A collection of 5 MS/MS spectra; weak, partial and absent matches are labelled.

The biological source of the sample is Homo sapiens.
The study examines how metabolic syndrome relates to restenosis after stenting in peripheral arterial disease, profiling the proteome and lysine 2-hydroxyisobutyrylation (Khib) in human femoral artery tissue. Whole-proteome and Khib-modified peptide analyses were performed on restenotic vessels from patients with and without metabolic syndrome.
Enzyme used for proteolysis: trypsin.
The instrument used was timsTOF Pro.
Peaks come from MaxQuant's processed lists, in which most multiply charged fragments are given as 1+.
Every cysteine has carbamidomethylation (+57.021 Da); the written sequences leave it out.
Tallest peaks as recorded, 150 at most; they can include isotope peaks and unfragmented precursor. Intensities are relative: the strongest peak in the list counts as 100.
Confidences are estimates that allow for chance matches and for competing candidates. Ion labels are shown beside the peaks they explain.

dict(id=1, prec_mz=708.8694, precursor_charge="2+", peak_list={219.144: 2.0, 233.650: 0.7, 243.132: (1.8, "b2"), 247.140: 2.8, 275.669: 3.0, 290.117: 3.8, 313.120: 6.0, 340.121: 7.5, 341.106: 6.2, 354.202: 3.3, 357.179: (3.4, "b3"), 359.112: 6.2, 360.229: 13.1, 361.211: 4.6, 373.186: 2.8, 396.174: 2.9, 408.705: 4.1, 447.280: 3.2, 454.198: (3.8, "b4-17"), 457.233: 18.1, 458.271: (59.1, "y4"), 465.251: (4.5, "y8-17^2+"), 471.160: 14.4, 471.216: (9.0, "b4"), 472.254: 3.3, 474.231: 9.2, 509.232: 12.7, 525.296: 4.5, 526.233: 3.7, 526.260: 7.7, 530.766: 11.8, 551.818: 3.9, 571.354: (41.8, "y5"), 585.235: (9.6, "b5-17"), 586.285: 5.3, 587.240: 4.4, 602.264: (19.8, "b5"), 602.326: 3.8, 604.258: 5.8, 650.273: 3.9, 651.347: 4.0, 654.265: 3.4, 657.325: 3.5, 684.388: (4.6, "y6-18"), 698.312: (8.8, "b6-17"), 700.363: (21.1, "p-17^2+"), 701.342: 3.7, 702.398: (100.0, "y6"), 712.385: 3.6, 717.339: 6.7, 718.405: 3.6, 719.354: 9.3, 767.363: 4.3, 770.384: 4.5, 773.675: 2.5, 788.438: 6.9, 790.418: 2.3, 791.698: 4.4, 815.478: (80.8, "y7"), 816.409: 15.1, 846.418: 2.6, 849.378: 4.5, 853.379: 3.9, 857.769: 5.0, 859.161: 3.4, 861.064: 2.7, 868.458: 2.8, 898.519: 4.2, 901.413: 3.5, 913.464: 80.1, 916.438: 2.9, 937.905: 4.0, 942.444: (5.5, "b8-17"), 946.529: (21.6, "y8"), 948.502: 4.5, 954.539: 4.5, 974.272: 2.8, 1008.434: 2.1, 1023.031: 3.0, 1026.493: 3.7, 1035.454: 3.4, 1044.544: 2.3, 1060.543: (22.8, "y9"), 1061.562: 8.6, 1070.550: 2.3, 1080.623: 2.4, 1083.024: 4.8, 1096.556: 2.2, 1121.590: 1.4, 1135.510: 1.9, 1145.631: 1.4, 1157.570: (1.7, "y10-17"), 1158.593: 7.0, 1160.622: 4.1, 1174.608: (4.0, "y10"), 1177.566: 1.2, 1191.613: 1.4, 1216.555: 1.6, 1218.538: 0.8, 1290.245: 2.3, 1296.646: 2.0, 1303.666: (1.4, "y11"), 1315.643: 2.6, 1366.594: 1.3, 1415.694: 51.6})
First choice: LENNMLMLPSVR
Confidence in the match: secure, 99%
Close rivals: none in contention
Theoretical neutral mass: 1415.7265 Da
Precursor error: -1.6 ppm
Share of listed intensity explained: 45%
Backbone bonds with an ion: 8 of 11
Protein: Basement membrane-specific heparan sulfate proteoglycan core protein (HSPG2, P98160)
Order not shown by the fragments: P9-R12

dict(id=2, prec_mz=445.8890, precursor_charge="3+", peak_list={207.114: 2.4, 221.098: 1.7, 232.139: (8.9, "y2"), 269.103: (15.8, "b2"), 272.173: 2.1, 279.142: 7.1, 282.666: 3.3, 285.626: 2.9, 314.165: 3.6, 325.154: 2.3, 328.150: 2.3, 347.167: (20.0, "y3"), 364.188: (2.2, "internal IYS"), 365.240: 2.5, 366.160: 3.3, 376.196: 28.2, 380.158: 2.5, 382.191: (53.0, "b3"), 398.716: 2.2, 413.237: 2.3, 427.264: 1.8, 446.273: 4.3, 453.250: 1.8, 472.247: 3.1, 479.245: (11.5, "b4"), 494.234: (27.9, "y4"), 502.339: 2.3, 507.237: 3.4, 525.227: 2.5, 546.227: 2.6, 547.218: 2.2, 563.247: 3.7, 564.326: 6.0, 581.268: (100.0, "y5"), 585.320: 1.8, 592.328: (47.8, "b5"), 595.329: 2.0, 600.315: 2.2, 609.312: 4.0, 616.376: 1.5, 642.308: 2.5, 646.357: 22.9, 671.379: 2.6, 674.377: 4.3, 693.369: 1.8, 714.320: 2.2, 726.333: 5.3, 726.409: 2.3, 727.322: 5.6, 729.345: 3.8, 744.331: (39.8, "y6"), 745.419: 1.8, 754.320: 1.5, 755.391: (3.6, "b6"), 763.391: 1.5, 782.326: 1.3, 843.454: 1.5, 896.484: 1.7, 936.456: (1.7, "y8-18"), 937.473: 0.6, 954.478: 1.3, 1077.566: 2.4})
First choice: MHIPIYSFDGR
Confidence in the match: secure, 99%
Close rivals: none in contention
Theoretical neutral mass: 1334.6441 Da
Precursor error: +0.8 ppm
Share of listed intensity explained: 65%
Backbone bonds with an ion: 8 of 10
Protein: Collagen alpha-1(XV) chain (COL15A1, P39059)
Order not shown by the fragments: M1-H2, G10-R11

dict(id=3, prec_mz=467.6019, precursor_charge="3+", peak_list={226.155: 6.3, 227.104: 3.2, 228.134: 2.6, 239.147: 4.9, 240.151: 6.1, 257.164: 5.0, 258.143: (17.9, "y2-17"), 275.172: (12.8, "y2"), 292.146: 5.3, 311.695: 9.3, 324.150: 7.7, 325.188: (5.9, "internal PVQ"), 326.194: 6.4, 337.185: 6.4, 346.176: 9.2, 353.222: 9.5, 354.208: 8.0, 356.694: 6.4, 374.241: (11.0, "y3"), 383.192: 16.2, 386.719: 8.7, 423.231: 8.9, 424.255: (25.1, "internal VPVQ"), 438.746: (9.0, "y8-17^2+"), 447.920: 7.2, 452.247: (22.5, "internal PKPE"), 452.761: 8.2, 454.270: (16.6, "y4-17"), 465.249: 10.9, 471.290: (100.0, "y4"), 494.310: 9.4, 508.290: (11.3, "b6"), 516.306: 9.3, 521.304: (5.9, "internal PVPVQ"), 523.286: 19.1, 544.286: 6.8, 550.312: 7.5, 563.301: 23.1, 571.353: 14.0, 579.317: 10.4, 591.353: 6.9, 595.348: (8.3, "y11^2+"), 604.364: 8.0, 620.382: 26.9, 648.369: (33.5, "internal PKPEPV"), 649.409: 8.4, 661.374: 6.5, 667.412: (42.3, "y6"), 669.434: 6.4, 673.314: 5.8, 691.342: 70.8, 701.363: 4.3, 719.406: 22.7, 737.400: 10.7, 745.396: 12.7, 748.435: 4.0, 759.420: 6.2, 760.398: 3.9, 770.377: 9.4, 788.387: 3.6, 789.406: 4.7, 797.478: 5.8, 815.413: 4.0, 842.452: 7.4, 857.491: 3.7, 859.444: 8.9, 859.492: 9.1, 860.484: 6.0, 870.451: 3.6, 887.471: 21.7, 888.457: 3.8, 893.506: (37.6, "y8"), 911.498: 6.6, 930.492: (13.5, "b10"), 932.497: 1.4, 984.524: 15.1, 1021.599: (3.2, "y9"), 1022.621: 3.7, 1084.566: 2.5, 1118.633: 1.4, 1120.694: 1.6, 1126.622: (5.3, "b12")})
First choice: AS(-18.01)AAPKPEPVPVQK
Confidence in the match: probable, 85%
Close rivals: none in contention
Theoretical neutral mass: 1399.7823 Da
Precursor error: +1.1 ppm
Share of listed intensity explained: 40%
Backbone bonds with an ion: 7 of 13
Protein: PDZ and LIM domain protein 5 (PDLIM5, Q96HC4)
Order not shown by the fragments: A1-A3, A4-P5, P7-E8, P9-V10, Q13-K14

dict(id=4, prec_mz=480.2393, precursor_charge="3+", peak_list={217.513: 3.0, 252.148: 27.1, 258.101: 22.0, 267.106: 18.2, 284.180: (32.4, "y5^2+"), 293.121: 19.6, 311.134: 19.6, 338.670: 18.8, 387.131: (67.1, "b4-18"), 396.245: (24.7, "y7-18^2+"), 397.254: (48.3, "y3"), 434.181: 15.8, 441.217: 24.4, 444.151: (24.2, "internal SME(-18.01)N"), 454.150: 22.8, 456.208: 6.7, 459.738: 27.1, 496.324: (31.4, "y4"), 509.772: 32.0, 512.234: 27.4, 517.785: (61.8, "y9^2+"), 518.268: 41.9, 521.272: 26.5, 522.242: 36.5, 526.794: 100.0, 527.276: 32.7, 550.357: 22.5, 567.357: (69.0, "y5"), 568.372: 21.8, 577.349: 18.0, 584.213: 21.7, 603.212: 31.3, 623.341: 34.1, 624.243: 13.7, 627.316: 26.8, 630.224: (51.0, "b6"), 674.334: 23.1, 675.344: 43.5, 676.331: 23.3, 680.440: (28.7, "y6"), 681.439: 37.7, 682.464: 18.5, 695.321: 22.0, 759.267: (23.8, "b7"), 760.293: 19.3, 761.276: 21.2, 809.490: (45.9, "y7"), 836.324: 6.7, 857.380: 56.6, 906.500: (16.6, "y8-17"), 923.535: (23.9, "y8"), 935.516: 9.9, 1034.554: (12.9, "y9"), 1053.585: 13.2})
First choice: EGSME(-18.01)NEIAVLHK
Confidence in the match: favoured, 75%
Close rivals: EGS(-18.01)MENEIAVLHK - outside chance, 10%
Protein: Calcium/calmodulin-dependent protein kinase type 1 (CAMK1, Q14012)

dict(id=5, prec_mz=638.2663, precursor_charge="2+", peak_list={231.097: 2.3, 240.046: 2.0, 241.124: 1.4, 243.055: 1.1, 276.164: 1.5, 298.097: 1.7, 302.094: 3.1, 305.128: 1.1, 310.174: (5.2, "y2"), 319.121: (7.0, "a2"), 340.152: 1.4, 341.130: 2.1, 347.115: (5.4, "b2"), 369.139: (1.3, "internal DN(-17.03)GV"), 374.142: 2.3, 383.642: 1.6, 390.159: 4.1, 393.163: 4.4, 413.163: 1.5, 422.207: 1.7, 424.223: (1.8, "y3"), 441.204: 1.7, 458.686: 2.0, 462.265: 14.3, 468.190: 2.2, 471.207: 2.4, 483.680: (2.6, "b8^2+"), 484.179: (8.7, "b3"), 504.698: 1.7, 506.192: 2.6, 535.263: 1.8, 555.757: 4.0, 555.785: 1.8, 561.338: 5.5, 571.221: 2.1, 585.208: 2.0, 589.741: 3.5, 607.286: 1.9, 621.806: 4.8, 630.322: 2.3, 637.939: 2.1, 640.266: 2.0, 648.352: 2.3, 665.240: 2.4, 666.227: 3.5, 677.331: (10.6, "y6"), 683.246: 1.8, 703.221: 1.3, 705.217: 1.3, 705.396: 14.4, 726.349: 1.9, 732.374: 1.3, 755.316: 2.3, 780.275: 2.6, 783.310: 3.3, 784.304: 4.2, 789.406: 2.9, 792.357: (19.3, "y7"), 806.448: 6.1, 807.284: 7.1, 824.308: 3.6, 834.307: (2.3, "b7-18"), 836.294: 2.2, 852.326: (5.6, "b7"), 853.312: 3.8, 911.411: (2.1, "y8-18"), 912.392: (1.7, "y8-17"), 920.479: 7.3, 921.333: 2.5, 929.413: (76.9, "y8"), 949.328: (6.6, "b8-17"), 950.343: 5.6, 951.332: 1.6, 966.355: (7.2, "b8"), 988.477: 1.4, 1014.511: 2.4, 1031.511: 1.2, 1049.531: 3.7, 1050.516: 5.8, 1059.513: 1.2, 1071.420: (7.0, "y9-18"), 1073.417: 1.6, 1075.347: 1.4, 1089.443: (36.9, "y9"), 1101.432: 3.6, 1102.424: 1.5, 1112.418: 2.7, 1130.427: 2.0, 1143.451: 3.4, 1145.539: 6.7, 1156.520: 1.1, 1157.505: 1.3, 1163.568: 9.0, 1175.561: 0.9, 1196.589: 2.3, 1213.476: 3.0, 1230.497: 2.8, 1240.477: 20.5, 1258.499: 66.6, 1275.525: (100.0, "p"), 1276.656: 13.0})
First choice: WCHDN(-17.03)GVNYK
Confidence in the match: uncertain, 55%
Close rivals: none in contention